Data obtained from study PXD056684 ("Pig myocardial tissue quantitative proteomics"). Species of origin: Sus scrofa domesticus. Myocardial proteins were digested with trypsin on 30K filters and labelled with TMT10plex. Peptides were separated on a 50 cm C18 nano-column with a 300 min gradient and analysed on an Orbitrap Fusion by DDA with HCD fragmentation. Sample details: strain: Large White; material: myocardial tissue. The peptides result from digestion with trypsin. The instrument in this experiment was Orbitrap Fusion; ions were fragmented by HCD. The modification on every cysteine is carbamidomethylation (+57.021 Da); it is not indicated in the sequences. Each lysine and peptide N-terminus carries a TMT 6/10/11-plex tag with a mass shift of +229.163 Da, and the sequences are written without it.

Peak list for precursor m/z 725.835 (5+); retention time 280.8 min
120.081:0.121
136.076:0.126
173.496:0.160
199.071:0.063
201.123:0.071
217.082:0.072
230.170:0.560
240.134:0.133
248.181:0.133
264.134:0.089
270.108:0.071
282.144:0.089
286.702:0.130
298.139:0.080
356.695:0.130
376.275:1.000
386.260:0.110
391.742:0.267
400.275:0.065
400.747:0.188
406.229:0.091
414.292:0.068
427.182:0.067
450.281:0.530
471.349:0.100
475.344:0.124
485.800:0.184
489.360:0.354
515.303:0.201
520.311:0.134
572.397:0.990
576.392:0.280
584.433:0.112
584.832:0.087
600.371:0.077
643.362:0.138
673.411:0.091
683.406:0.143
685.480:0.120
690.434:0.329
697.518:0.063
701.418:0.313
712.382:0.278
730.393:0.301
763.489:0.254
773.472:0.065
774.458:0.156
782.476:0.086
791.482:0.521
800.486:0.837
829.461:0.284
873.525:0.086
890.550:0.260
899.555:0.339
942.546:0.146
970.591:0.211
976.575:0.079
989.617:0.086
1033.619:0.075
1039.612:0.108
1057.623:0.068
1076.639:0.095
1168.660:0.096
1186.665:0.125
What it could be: {"AVDQSVLLLKPEAELSPTTVYNLLPVK": 0.99}
Modified residues: only the fixed ones
Formula: C159[13C]12H285N34[15N]3O47
Theoretical neutral mass: 3624.1362 Da
Precursor neutral mass: 3624.139 Da
Order not fixed by the main ion series: A1-V2, L8-K10, P11-E14, L15-S16, P17-L23
Peak annotations: imm(Y) = 136.076, intact tag = 230.170, y_3^2 = 286.702, internal PEA = 298.139, y_1 = 376.275, b_2 = 400.275, internal PEAE = 427.182, y_2 = 475.344, b_3 = 515.303, y_3 = 572.397, internal LLK = 584.433, b_4 = 643.362, y_4 = 685.480, internal LLLK = 697.518, b_5-H2O = 712.382, b_5 = 730.393, b_10^2 = 763.489, b_6 = 829.461, b_7 = 942.546, b_14^2 = 976.575, b_16^2 = 1076.639
Likely co-fragmented peptide: LAWTVVASEVVTNSLK [z=3] - b_2 = 414.292, y_2 = 489.360, y_3 = 576.392, b_3 = 600.371, y_4 = 690.434, b_4 = 701.418, y_5 = 791.482, b_5 = 800.486, y_6 = 890.550, b_6 = 899.555, b_7 = 970.591, y_7 = 989.617, b_8 = 1057.623, b_9 = 1186.665